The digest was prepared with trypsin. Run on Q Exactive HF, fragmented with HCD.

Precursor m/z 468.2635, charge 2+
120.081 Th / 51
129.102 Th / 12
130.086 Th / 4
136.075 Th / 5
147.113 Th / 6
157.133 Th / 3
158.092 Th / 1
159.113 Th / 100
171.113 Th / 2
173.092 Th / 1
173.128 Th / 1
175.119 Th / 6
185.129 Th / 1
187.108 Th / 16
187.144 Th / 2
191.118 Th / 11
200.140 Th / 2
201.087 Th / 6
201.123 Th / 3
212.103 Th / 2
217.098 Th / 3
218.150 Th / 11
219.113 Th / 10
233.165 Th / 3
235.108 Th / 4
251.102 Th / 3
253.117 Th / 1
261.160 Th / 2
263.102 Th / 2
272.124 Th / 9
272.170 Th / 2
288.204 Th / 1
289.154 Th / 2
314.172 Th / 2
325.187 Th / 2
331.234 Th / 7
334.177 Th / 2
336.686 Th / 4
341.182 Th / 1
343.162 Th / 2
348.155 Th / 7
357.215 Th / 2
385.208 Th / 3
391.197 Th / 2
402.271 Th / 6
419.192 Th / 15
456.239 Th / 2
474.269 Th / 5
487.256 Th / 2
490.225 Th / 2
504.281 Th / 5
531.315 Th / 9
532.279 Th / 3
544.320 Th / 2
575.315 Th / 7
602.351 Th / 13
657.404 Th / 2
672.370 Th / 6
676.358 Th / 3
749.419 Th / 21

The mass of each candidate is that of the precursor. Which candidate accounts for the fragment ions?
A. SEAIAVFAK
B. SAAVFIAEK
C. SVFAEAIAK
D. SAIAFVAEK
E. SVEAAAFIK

(C)

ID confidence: 99%
Assigned peaks: {"y1": 147.113, "y2": 218.150, "y3": 331.234, "y4": 402.271, "y5": 531.315, "y6": 602.351, "y7": 749.419, "b2": 187.108, "b3": 334.177, "y1-H2O": 129.102, "y1-NH3": 130.086, "y2-H2O": 200.140, "y2-NH3": 201.123, "a2": 159.113, "internal AI-CO": 157.133, "internal AE-CO": 173.092, "internal AI": 185.129, "internal FA-CO": 191.118, "internal AE": 201.087, "internal FA": 219.113, "internal AEA": 272.124, "internal EAI": 314.172, "internal FAE": 348.155, "internal AEAI": 385.208, "internal FAEA": 419.192, "imm F": 120.081}